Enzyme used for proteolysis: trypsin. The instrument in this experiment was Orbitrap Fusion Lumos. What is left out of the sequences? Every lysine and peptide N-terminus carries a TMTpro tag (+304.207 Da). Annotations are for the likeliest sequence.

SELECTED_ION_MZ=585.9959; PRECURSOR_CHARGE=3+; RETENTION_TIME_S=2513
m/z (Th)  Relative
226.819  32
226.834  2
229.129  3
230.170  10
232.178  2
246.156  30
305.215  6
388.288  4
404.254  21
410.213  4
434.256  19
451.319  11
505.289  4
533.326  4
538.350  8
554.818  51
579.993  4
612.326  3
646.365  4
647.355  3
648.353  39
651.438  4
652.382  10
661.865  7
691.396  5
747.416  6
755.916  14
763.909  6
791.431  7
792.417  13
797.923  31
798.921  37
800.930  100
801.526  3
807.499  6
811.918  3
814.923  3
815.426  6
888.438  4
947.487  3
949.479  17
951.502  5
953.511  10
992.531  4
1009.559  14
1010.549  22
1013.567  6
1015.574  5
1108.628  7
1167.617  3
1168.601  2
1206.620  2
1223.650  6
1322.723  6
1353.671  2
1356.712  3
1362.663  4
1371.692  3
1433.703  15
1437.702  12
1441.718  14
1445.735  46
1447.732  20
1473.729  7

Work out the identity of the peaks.
246.156 y2, 807.499 y4, 404.254 y4(2+), 1009.559 y6, 1108.628 y7, 554.818 y7(2+), 1223.650 y8, 612.326 y8(2+), 1322.723 y9, 661.865 y9(2+), 434.256 b1, 533.326 b2, 648.353 b3, 747.416 b4, 949.479 b6, 691.396 b7(2+), 755.916 b8(2+), 791.431 b9(2+), 229.129 y2-NH3, 992.531 y6-NH3, 1206.620 y8-NH3, 579.993 precursor-H2O(3+), 305.215 intact tag

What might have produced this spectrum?
  EVDVSDKEAR, 99%